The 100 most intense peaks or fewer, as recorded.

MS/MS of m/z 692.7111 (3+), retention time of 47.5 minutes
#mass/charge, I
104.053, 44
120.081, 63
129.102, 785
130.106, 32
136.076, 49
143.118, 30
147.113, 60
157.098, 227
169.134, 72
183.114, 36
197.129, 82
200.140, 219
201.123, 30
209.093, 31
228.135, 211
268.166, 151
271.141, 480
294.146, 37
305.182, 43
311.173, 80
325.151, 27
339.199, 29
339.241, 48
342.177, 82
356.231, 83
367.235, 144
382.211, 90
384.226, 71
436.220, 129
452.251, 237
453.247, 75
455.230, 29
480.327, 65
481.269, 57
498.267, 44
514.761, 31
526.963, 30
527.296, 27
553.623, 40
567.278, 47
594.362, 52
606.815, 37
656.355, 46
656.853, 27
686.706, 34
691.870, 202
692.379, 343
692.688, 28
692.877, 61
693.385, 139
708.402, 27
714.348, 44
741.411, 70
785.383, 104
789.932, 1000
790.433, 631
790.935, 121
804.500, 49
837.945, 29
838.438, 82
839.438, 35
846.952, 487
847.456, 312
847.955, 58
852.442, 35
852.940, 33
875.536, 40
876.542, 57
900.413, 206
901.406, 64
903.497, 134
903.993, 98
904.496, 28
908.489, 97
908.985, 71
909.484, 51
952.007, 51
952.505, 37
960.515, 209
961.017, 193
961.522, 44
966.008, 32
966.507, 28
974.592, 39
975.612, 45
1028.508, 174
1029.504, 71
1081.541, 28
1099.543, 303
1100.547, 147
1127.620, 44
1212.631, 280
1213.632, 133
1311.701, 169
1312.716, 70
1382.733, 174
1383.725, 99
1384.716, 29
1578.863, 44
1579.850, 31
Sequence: GVNLNPVAVIAKDAFDFGTK
Reliability: very high
Alternatives: none
Mods: none; Chemical formula: C95H150N24O28; Calculated monoisotopic mass: 2075.1051 Da; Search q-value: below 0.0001; Protein match: 5'-deoxyadenosine deaminase (dadD, Q6LX61); Location: 317-336; Neutral mass: 2075.111 Da; Order not shown by the fragments: G1-V2, G18-T19
Peak assignments: y15++ 789.932, a2 129.102, y15++ iso1 790.433, y16++ 846.952, b3 271.141, y16++ iso1 847.456, y10 1099.543, y11 1212.631, y4 452.251, b2 157.098, int AK 200.140, int NL 228.135, y18++ 960.515, y8 900.413, y18++ iso1 961.017, y13 1382.733, y9 1028.508, y12 1311.701, int PVA 268.166, y10 iso1 1100.547, int PVAV 367.235, y17++ 903.497, y11 iso1 1213.632, y15++ iso2 790.935, y7 785.383, y13 iso1 1383.725, y17++ iso1 903.993, int NPVA 382.211, a4 356.231, int PV 197.129, y16-NH3++ 838.438, int NLN 342.177, int NPV 311.173, int PV-CO 169.134, b4 384.226, y9 iso1 1029.504, y14++ 741.411, imm. F 120.081, y1 147.113, y16++ iso2 847.955, y18-NH3++ 952.007, y5 567.278, y12++ 656.355, y6 714.348, y15 1578.863, b5 498.267, y18++ iso2 961.522, y3 305.182, y18-NH3++ iso1 952.505, y11++ 606.815, parent-H2O+++ 686.706, a2 iso1 130.106, y9++ 514.761, y16-H2O++ 837.945, y10-H2O 1081.541, y17++ iso2 904.496, y12++ iso1 656.853

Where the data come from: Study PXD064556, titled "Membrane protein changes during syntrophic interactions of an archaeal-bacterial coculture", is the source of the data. The study's record names Nitratidesulfovibrio vulgaris str. Hildenborough and Methanococcus maripaludis S2. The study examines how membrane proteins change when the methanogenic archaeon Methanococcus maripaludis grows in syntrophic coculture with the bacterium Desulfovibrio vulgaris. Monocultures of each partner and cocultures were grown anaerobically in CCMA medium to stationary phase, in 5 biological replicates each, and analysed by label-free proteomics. Sample details: treatment: monoculture; material: whole cells; medium: CCMA medium, anaerobic, 37 °C; time: stationary phase. Digestion protease: trypsin. The instrument was Orbitrap Exploris 480, and the fragmentation method was HCD.